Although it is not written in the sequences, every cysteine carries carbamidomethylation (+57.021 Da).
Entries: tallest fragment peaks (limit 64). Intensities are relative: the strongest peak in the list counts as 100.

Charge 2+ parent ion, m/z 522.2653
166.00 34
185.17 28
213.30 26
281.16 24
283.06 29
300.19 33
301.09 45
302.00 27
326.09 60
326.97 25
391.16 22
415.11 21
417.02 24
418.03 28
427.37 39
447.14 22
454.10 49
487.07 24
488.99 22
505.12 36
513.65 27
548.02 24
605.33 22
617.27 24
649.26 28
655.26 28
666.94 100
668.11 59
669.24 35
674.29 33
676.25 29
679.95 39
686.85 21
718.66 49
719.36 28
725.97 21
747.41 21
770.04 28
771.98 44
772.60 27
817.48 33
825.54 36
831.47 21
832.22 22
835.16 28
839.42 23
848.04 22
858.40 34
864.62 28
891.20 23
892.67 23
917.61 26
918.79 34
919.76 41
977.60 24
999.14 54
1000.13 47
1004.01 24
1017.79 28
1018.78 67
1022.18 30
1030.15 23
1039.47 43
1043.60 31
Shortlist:
#1 VITLYQCF (60%)
Precursor neutral mass: 1042.516 Da
Explained peaks: y1 166.00, y2 326.09, y3 454.10, y4 617.27, y6 831.47, b2 213.30, b4 427.37, a2 185.17

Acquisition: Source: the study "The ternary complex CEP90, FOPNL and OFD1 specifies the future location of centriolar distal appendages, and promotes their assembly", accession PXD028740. The sample was obtained from Homo sapiens. Recorded for this sample: strain: HEK293 Flp-In T-REx; material: centrosome-nucleus complexes; extract: streptavidin pull-down (BioID). Proteins were subjected to digestion with trypsin. The instrument was Orbitrap Fusion, and the fragmentation method was CID. MS2 resolution: low (0.5 m/z tolerance).